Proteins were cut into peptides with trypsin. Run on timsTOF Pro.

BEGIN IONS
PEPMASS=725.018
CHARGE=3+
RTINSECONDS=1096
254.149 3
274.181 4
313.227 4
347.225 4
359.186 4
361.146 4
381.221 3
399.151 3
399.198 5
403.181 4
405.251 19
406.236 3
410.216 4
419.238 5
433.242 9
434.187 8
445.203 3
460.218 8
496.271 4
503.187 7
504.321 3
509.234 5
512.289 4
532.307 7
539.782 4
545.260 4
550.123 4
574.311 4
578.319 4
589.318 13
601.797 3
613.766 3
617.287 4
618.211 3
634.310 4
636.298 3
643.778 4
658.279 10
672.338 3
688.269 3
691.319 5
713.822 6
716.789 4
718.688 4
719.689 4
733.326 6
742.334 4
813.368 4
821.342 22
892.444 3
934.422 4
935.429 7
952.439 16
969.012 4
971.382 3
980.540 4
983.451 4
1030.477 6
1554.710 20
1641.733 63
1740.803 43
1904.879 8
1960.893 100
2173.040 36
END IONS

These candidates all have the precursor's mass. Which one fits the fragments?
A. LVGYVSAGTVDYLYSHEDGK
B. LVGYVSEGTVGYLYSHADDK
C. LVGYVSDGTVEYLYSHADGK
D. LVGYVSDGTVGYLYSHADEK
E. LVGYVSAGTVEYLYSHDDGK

LVGYVSAGTVEYLYSHDDGK, choice E.

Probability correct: 0.99
Fragment ions: y(4) 434.187; y(6) 658.279; y(7) 821.342; y(8) 934.422; y(10)++ 613.766; y(12)++ 713.822; y(13)++ 742.334; y(14) 1554.710; y(15) 1641.733; y(16) 1740.803; y(17)++ 952.439; y(18) 1960.893; y(19)++ 1030.477; b(4) 433.242; b(5) 532.307; y(13)-H2O++ 733.326; a(4) 405.251; p 2173.040; int. YSHD 503.187